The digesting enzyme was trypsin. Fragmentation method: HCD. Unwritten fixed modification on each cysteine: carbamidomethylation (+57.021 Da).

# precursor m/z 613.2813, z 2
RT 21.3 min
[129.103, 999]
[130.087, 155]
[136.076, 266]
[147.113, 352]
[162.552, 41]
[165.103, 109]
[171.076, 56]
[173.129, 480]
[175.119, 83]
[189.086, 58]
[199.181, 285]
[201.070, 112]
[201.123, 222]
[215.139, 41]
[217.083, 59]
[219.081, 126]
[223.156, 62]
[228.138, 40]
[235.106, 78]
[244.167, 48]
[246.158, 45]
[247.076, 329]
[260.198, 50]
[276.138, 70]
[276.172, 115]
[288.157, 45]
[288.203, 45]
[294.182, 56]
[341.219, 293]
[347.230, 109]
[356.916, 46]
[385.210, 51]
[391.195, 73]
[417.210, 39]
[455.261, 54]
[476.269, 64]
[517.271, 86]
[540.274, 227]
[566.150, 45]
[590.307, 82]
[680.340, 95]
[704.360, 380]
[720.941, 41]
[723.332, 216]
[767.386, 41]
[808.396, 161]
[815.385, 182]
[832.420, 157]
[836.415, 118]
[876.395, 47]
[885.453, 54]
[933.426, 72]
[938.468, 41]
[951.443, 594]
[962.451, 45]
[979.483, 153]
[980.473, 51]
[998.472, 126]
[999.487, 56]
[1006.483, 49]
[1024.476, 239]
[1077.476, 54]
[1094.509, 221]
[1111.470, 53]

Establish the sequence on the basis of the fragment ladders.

The precursor at m/z 613.2813, charge 2+, has a neutral mass of 1224.548 Da.

y-ion series, C-terminus onward, starting at 19.018 (water plus a proton):
y1 147.113: +128.095 = K
y2 260.198: +113.085 = L/I
y3 347.230: +87.032 = S
y4 476.269: +129.039 = E
y5 590.307: +114.038 = N
y6 704.360: +114.053 = N
y7 832.420: +128.060 = Q
y8 979.483: +147.063 = F
y9 1094.509: +115.026 = D
Step from the last y ion to MH+: 131.05 = M

Assigned peptide MDFQNNESLK, theoretical mass 1224.544 Da. The mass differences alone cannot distinguish L from I.

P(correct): 99%
Labelled peaks: 129.103 y1-H2O; 130.087 y1-NH3; 147.113 y1; 219.081 a2; 247.076 b2; 260.198 y2; 347.230 y3; 476.269 y4; 590.307 y5; 704.360 y6; 815.385 y7-NH3; 832.420 y7; 962.451 y8-NH3; 979.483 y8; 1077.476 y9-NH3; 1094.509 y9